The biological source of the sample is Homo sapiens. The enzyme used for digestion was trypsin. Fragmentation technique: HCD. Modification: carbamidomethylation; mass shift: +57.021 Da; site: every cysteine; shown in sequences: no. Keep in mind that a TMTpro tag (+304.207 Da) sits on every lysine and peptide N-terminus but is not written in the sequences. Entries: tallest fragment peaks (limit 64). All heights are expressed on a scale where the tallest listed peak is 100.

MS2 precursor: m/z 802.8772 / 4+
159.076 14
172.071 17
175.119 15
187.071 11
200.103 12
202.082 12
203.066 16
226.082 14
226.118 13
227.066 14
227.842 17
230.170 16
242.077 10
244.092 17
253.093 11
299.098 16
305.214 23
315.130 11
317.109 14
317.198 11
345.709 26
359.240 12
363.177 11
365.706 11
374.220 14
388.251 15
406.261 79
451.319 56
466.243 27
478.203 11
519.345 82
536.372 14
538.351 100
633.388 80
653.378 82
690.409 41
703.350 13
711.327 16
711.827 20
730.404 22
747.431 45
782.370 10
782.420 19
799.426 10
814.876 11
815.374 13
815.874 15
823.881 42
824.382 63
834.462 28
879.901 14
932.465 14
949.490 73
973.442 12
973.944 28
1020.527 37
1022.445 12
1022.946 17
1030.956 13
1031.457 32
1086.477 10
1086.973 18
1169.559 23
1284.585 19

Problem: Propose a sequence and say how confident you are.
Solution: TLNGGSDAQDGNQPQHN[Deamidated]GESNEDSK (very high)

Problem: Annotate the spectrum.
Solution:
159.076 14 internal DA-CO
172.071 17 internal NG
175.119 15 unknown
187.071 11 internal DA
200.103 12 internal AQ
202.082 12 internal SN
203.066 16 internal SD
226.082 14 unknown
226.118 13 internal QP
227.066 14 unknown
227.842 17 unknown
230.170 16 unknown
242.077 10 unknown
244.092 17 internal QD
253.093 11 internal HN[Deamidated]
299.098 16 unknown
305.214 23 tag ion
315.130 11 internal DAQ
317.109 14 internal GGSD
317.198 11 unknown
345.709 26 unknown
359.240 12 unknown
363.177 11 internal PQH
365.706 11 unknown
374.220 14 unknown
388.251 15 unknown
406.261 79 b1
451.319 56 y1
466.243 27 unknown
478.203 11 internal PQHN[Deamidated]
519.345 82 b2
536.372 14 unknown
538.351 100 y2
633.388 80 b3
653.378 82 y3
690.409 41 b4
703.350 13 unknown
711.327 16 y10++
711.827 20 y10++ 13C
730.404 22 b5-NH3
747.431 45 b5
782.370 10 unknown
782.420 19 y4
799.426 10 unknown
814.876 11 y12-H2O++
815.374 13 y12-NH3++
815.874 15 y12-NH3++ 13C
823.881 42 y12++
824.382 63 y12++ 13C
834.462 28 b6
879.901 14 unknown
932.465 14 b7-NH3
949.490 73 b7
973.442 12 y15++
973.944 28 unknown
1020.527 37 b8
1022.445 12 y16-NH3++
1022.946 17 y16-NH3++ 13C
1030.956 13 y16++
1031.457 32 unknown
1086.477 10 y17-NH3++
1086.973 18 y17-NH3++ 13C
1169.559 23 y8
1284.585 19 y9

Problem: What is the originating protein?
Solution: PC4 and SFRS1-interacting protein (PSIP1, O75475), residues 477 to 501.

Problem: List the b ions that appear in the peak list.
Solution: b1, b2, b3, b4, b5, b6, b7 and b8.

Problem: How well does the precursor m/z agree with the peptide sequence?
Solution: The expected m/z is 802.8772, making the error 0.0 ppm.